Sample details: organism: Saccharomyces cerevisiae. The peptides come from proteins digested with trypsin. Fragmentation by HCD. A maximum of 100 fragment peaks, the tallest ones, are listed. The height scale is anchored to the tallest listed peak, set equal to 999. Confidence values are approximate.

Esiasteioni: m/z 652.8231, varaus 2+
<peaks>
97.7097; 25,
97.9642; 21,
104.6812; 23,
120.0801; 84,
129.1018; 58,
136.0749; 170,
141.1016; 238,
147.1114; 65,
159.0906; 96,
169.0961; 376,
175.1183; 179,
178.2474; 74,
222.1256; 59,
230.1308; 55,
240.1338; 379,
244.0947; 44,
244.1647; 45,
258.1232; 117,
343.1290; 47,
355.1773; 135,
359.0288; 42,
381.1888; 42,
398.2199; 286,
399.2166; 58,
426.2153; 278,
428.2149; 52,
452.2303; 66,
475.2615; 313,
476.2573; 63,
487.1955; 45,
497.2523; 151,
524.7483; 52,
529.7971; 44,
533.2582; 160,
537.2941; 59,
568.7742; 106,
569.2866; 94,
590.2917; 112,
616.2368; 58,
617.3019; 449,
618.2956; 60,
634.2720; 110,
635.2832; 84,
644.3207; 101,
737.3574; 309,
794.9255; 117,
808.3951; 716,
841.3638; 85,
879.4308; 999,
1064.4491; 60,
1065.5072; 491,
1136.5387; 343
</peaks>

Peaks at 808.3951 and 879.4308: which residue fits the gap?
Measured gap 71.0357 versus residue mass 71.0371: a match to alanine (A).

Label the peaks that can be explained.
879.4308 -> y8+, 808.3951 -> y7+, 1065.5072 -> y9+, 617.3019 -> y11++, 240.1338 -> b3+, 169.0961 -> b2+, 1136.5387 -> y10+, 475.2615 -> y4+, 737.3574 -> y6+, 398.2199 -> a4+, 426.2153 -> b4+, 141.1016 -> a2+, 175.1183 -> y1+, 533.2582 -> y9++, 497.2523 -> b5+, 355.1773 -> PAW internal, 258.1232 -> AW internal, 590.2917 -> y5+, 568.7742 -> y10++, 644.3207 -> PAWAAF internal, 159.0906 -> imm W, 120.0801 -> imm F, 222.1256 -> b3-H2O+, 524.7483 -> y9-NH3++

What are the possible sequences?
APAWAAFDGKDR
Assignment confidence: 99%

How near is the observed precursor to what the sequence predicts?
The calculated value is m/z 652.8227, and the resulting error is +0.5 ppm.